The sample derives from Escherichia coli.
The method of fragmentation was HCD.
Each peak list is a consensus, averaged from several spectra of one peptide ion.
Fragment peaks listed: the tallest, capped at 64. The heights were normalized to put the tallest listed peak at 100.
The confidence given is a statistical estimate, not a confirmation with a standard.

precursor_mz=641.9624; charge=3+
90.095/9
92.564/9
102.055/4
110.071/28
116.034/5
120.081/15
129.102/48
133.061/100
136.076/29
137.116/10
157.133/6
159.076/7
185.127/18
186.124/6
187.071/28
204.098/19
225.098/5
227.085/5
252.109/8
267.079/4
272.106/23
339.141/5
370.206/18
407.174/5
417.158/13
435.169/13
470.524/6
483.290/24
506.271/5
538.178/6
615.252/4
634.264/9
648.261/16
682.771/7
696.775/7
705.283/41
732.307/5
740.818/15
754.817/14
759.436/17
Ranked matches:
* C[Pyro-carbamidomethyl]KYCEKEFSHNVVLAN	confident, 99%
Mods: cyclised carbamidomethylation on C1
Monoisotopic mass: 1922.8655 Da
Matched intensity: 67%
Cleavages seen: 8 of 15
Protein's organism: Escherichia coli
Residues whose order the peaks leave open: C1-K2, E5-H10, V13-L14
Labelled peaks: y1 = 133.06, y2 = 204.10, b2 = 272.11, b3 = 435.17, b4 = 538.18, b10²⁺ = 648.26, b11²⁺ = 705.28, b12²⁺ = 754.82, y1-NH3 = 116.03, y2-NH3 = 187.07, b3-H2O = 417.16, b11-NH3²⁺ = 696.78, a3 = 407.17, internal-LA-CO = 157.13, internal-LA = 185.13, internal-SH = 225.10, internal-HN = 252.11, internal-YC = 267.08, internal-SHN = 339.14, immonium E = 102.06, immonium H = 110.07, immonium F = 120.08, immonium Y = 136.08